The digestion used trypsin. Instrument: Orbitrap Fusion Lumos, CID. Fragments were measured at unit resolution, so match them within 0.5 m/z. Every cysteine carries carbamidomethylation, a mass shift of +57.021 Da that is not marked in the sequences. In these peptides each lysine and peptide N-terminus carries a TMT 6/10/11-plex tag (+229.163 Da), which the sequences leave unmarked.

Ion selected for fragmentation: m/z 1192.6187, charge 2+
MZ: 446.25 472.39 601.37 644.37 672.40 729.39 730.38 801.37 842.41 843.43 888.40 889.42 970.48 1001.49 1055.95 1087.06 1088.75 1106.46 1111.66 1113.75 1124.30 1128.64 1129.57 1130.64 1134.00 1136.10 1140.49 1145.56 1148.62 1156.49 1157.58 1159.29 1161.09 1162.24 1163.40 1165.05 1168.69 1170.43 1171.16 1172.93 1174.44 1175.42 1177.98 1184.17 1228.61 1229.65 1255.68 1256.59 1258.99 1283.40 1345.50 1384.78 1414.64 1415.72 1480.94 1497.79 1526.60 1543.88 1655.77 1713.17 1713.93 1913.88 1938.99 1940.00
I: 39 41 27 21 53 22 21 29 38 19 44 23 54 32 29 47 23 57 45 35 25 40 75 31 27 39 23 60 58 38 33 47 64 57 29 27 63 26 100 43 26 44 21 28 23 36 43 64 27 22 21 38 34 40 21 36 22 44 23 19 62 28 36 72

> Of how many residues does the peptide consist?
The peptide is 19 residues long.

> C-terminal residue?
Arginine, R.

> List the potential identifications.
DTPEGLQWVQLSAEEIPSR, 99%

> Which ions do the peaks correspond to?
y4+ 472.39, y5+ 601.37, y6+ 730.38, y7+ 801.37, y8+ 888.40, y9+ 1001.49, y10+ 1129.57, y11+ 1228.61, y12+ 1414.64, y14+ 1655.77, y17+ 1938.99, b2+ 446.25, b4+ 672.40, b5+ 729.39, b6+ 842.41, b7+ 970.48, b8+ 1156.49, b9+ 1255.68, a4+ 644.37, a8+ 1128.64, b6+ isotope 843.43, y8+ isotope 889.42, y10+ isotope 1130.64, b8+ isotope 1157.58

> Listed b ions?
b2, b4, b5, b6, b7, b8 and b9.

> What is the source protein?
Bromodomain adjacent to zinc finger domain protein 2A (BAZ2A, Q9UIF9), residues 626 to 644.

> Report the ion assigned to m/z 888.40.
The ion y8+ gives the peak at m/z 888.40; it corresponds to the last 8 residues (SAEEIPSR), charge 1+.